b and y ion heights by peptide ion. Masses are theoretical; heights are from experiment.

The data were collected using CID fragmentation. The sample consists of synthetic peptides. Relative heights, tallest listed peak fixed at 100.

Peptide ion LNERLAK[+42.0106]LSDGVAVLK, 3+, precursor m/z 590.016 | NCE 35
228.134 6 b2
260.197 14 y2
293.700 8 y6++
349.203 3 b6++
351.213 1 y7++
357.177 2 b3
359.265 9 y3
394.729 7 y8++
430.302 13 y4
434.256 74 b7++
451.271 12 y9++
490.798 96 b8++
513.278 5 b4
529.371 12 y5
534.314 59 b9++
536.324 12 y10++
571.843 31 y11++
586.392 1 y6
620.338 7 b11++
626.362 7 b5
628.385 2 y12++
669.872 8 b12++
697.399 16 b6
701.419 66 y7
705.391 14 b13++
706.435 7 y13++
754.925 28 b14++
770.956 37 y14++
788.451 100 y8
811.467 24 b15++
827.978 11 y15++
867.505 26 b7
901.535 35 y9
980.589 7 b8
1071.641 3 y10

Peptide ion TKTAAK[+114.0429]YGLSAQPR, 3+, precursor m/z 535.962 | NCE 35
175.119 3 y1
200.619 2 y3++
230.150 12 b2
272.172 21 y2
279.653 3 y5++
331.198 3 b3
336.195 4 y6++
358.208 7 b6++
364.706 2 y7++
400.230 25 y3
402.235 8 b4
439.740 17 b7++
446.238 10 y8++
468.251 19 b8++
471.267 44 y4
473.272 25 b5
524.793 100 b9++
558.299 95 y5
567.307 13 y9++
568.309 26 b10++
602.825 8 y10++
603.828 26 b11++
638.344 9 y11++
667.857 18 b12++
671.383 17 y6
688.868 53 y12++
715.410 13 b6
716.383 5 b13++
728.405 30 y7
752.915 4 y13++
878.473 5 b7
891.468 7 y8
935.495 5 b8
1048.579 2 b9

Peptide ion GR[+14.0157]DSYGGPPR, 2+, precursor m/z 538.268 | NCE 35
175.119 7 y1
228.146 9 b2
242.137 1 y5++
272.172 5 y2
297.138 1 b5++
343.172 46 b3
354.159 4 b7++
367.185 2 y7++
369.224 18 y3
402.685 11 b8++
424.698 3 y8++
426.246 19 y4
430.204 15 b4
451.212 8 b9++
483.267 46 y5
509.757 37 y9++
593.268 9 b5
646.331 34 y6
650.289 20 b6
707.311 100 b7
733.363 97 y7
804.363 14 b8
848.390 76 y8
901.416 14 b9

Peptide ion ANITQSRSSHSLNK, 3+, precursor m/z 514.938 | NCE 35
186.087 11 b2
299.171 5 b3
386.701 1 y7++
400.219 2 b4
461.272 3 y4
464.752 2 y8++
508.268 4 y9++
541.771 2 b10++
572.297 26 y10++
598.331 2 y5
615.310 2 b6
622.821 100 y11++
679.363 86 y12++
685.363 1 y6
698.850 8 b13++
736.384 9 y13++
772.395 2 y7

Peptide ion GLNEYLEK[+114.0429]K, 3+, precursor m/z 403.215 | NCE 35
171.113 9 b2
259.650 1 y3++
316.192 2 y4++
389.251 3 y2
397.724 2 y5++
462.245 4 y6++
518.293 6 y3
519.267 100 y7++
577.262 2 b5
631.377 2 y4
794.441 4 y5

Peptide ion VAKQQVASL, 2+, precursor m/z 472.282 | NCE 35
171.113 18 b2
219.134 74 y2
290.171 27 y3
299.208 6 b3
327.700 6 b6++
363.219 10 b7++
387.229 1 y7++
389.239 23 y4
406.735 45 b8++
422.748 7 y8++
427.266 13 b4
517.298 7 y5
555.325 39 b5
645.357 13 y6
654.393 85 b6
725.430 100 b7
773.452 71 y7
812.462 16 b8
844.489 15 y8

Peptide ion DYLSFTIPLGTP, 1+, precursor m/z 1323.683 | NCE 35
392.182 1 b3
484.277 59 y5
597.361 3 y6
698.408 3 y7
727.330 7 b6
840.414 48 b7
845.477 3 y8
932.509 3 y9
1045.593 3 y10
1050.551 4 b9
1107.572 7 b10
1208.656 100 y11

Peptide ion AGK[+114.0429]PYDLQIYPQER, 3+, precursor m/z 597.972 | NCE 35
265.140 9 y4++
304.162 2 y2
346.672 24 y5++
371.204 36 b3
403.214 9 y6++
430.219 13 b7++
432.220 4 y3
467.243 11 y7++
494.248 46 b8++
523.785 7 y8++
529.273 93 y4
550.790 68 b9++
581.299 2 y9++
631.320 3 b5
632.322 57 b10++
680.848 2 b11++
692.336 100 y5
711.357 19 y11++
744.878 1 b12++
746.347 8 b6
805.420 41 y6
809.399 2 b13++
832.426 2 y12++
859.431 11 b7
860.936 5 y13++
933.479 5 y7
987.489 14 b8
1100.573 9 b9
1263.637 2 b10

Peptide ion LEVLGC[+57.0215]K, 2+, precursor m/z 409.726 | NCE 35
243.134 58 b2
288.662 1 y5++
342.202 19 b3
364.165 23 y3
455.286 7 b4
477.249 30 y4
576.317 100 y5
705.360 7 y6

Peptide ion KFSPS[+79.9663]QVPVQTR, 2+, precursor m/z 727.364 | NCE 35
276.167 6 y2
350.211 2 y6++
363.203 19 b3
404.225 10 y3
460.255 6 b4
476.220 3 b8++
497.740 15 y8++
503.294 4 y4
525.755 5 b9++
546.266 13 y9++
589.784 8 b10++
600.346 100 y5
627.254 3 b5
640.308 3 b11++
663.316 15 y11++
699.415 42 y6
755.312 3 b6
827.473 12 y7
854.381 28 b7
951.434 1 b8
994.472 29 y8
1050.502 4 b9
1091.525 31 y9
1178.557 9 y10
1279.608 2 b11
1325.625 2 y11